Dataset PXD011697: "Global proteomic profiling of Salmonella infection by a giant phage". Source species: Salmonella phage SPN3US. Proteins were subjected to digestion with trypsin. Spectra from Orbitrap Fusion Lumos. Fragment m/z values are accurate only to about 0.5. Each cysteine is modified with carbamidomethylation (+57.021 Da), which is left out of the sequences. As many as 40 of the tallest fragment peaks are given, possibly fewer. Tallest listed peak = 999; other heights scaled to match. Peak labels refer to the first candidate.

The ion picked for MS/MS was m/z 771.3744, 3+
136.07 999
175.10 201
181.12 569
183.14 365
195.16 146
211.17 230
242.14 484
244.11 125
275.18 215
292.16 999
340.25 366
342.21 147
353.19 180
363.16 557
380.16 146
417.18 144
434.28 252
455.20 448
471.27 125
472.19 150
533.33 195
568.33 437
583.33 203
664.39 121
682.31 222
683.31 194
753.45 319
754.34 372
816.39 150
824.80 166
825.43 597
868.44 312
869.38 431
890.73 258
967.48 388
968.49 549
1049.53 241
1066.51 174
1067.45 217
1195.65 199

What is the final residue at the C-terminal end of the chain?
That is arginine (R).

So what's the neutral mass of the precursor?
It comes to 2311.101 Da, via (m/z − 1.00728) × 3.

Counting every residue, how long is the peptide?
Peptide length = 22 residues.

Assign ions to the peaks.
y1: 175.10
y5: 568.33
y6: 682.31
y7: 753.45
y8: 868.44
y9: 967.48
y10: 1066.51
y11+++: 380.16
y16++: 824.80
y17++: 890.73
b2: 292.16
b3: 363.16
b4: 434.28
b5: 533.33
y10-NH3: 1049.53
b2-NH3: 275.18
b4-NH3: 417.18
b6 or y6-H2O: 664.39
imm Y: 136.07

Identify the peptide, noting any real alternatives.
#1 YQAAVMPLEDGAVVDANGHAQR (99%)

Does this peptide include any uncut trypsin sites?
Count: 0.